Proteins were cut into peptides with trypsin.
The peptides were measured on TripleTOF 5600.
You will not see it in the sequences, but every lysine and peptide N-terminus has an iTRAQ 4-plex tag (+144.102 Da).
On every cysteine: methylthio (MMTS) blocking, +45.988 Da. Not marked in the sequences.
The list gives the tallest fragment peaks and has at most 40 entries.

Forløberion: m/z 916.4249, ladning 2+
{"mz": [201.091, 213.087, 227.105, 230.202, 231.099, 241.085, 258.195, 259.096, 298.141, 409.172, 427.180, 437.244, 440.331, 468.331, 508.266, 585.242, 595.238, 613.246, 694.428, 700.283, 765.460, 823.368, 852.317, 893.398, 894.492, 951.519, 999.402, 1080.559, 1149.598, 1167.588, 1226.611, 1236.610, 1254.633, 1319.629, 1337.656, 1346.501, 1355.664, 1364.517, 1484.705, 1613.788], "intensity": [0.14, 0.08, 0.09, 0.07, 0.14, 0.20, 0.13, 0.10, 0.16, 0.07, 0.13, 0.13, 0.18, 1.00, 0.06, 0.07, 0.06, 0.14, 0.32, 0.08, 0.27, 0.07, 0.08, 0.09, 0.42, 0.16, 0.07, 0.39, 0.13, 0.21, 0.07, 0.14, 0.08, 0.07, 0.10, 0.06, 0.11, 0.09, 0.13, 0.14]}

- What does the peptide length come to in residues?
  Residues: 16.

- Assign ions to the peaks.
  201.091 y2-H2O, 230.202 a1, 258.195 b1, 427.180 int(PEAE), 440.331 a3, 468.331 b3, 613.246 int(PEAEGE), 694.428 b5, 765.460 b6, 894.492 b7, 951.519 b8, 1080.559 b9, 1149.598 b10-H2O, 1167.588 b10, 1236.610 b11-H2O, 1254.633 b11, 1337.656 b12-H2O, 1346.501 y13-H2O, 1355.664 b12, 1364.517 y13, 1484.705 b13, 1613.788 b14

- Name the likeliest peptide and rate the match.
  LPLPEAEGESSTEEEA, probability 99%

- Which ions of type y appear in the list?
  y13.

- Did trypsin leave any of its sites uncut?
  There are none.

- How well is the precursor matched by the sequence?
  Calc. m/z 916.4319, error -7.6 ppm.

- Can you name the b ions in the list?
  b1, b3, b5, b6, b7, b8, b9, b10, b11, b12, b13 and b14.